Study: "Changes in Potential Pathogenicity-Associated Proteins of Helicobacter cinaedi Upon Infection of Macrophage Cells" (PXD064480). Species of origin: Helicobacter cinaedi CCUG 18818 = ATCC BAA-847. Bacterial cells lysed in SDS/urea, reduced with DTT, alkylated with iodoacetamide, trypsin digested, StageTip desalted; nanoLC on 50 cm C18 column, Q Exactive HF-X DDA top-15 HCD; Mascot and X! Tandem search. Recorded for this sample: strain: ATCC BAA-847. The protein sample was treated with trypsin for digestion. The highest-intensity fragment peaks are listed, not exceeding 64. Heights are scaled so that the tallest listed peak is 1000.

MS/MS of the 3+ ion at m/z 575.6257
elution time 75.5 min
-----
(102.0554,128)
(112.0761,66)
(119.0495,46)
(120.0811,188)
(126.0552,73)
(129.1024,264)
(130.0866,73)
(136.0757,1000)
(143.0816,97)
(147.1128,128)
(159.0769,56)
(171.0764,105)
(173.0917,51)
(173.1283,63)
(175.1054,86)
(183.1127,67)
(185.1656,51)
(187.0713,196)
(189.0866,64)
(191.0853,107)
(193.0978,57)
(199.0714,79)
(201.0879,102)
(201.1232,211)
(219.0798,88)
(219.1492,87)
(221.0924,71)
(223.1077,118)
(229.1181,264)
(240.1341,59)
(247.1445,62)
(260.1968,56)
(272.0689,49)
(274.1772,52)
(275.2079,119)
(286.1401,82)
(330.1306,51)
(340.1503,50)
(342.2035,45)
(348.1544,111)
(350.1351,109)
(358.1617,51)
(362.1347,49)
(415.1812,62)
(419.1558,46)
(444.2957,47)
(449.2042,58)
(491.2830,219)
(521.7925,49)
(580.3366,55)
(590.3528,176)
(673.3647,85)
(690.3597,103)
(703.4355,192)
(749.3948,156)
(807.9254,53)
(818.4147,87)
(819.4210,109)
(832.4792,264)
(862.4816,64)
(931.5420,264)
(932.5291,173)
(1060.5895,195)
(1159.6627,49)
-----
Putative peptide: ESYGEVEVELVSEKK
P(correct): 99%
PTMs: none
Molecular formula: C75H121N17O29
Monoisotopic mass: 1723.8516 Da
Precursor error: +2.1 ppm
Matched intensity: 65%
Source protein: UvrABC system protein A (uvrA, A0AAI8MLP9)
Precursor neutral mass: 1723.855 Da
Order not fixed by the main ion series: E1-Y3, G4-E5, S12-E13
Annotation: y1 (147.11), y2 (275.21), y4 (491.28), y5 (590.35), y6 (703.44), y7 (832.48), y8 (931.54), y9 (1060.59), y10 (1159.66), y10++ (580.34), y12++ (673.36), y1-H2O (129.10), y1-NH3 (130.09), y9-H2O++ (521.79), b2-H2O (199.07), b3-H2O (362.13), b4-H2O (419.16), a1 (102.06), a2 (189.09), internal GE-CO (159.08), internal GE (187.07), internal YG-CO (193.10), internal EV-CO (201.12), internal YG (221.09), internal EV (229.12), internal GEV (286.14), internal EVE-H2O (340.15), internal VEL (342.20), internal YGE (350.14), internal EVE (358.16), internal GEVE (415.18), internal YGEV (449.20), Imm-Y (136.08)